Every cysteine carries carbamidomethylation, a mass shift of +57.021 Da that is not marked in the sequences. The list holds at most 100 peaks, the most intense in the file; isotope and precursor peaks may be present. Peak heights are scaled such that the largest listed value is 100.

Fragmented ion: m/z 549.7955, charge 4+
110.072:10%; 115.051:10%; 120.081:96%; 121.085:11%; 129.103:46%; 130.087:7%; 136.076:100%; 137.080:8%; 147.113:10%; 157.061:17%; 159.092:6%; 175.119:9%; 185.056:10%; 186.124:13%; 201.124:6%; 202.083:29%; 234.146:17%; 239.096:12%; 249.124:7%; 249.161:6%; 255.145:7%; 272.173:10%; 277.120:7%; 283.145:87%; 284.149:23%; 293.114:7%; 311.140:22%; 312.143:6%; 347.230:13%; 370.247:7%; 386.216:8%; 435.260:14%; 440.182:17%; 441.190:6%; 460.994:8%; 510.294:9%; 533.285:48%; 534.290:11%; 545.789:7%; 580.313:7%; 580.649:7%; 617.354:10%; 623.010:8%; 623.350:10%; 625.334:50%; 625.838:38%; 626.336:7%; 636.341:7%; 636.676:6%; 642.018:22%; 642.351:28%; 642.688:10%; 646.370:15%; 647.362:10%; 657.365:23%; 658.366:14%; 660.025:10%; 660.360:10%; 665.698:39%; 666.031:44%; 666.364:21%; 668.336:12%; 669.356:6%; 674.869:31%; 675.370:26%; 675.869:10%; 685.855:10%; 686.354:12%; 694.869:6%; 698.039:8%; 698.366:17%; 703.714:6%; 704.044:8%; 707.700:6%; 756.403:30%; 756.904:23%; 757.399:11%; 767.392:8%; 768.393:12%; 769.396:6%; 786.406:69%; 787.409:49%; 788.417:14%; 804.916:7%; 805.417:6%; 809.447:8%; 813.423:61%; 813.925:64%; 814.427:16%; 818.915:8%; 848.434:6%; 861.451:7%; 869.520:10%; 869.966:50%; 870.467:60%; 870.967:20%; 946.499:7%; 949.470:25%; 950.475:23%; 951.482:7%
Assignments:
175.119: y1
272.173: y2
386.216: y3
533.285: y4
646.370: y5
946.499: y7
625.334: y9++
674.869: y10++
756.403: y11++
813.423: y12++
869.966: y13++
580.313: y13+++
623.010: y14+++
642.018: y15+++
665.698: y16+++
703.714: y17+++
202.083: b2
848.434: b8
255.145: y2-NH3
804.916: y12-NH3++
861.451: y13-NH3++
185.056: b2-NH3
668.336: b7-NH3
685.855: b12-NH3++
767.392: b13-NH3++
186.124: int GK
370.247: int AGKI
110.072: imm(H)
120.081: imm(F)
136.076: imm(Y)
121.085: imm(F) 13C
137.080: imm(Y) 13C
534.290: y4 13C
580.649: y13+++ 13C
623.350: y14+++ 13C
625.838: y9++ 13C
626.336: y9++ 13C2
642.351: y15+++ 13C
642.688: y15+++ 13C2
666.031: y16+++ 13C
666.364: y16+++ 13C2
675.370: y10++ 13C
675.869: y10++ 13C2
686.354: b12-NH3++ 13C
704.044: y17+++ 13C
756.904: y11++ 13C
757.399: y11++ 13C2
805.417: y12-NH3++ 13C
813.925: y12++ 13C
814.427: y12++ 13C2
870.467: y13++ 13C
870.967: y13++ 13C2
Candidates:
1. SNAGKINYVFRHYIFNPR, 99%
PTMs: none; Calculated monoisotopic mass: 2195.1388 Da; Mass error: +6.4 ppm; Cleavages seen: 15 of 17; From protein: UDP-glucose:glycoprotein glucosyltransferase 1 (UGGT1, Q9NYU2); Residues: 218-235; Organism: Homo sapiens; Order taken from the database: F10-R11, H12-Y13

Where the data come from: Species: Homo sapiens. Peptides were generated by digestion with trypsin. These are HCD spectra.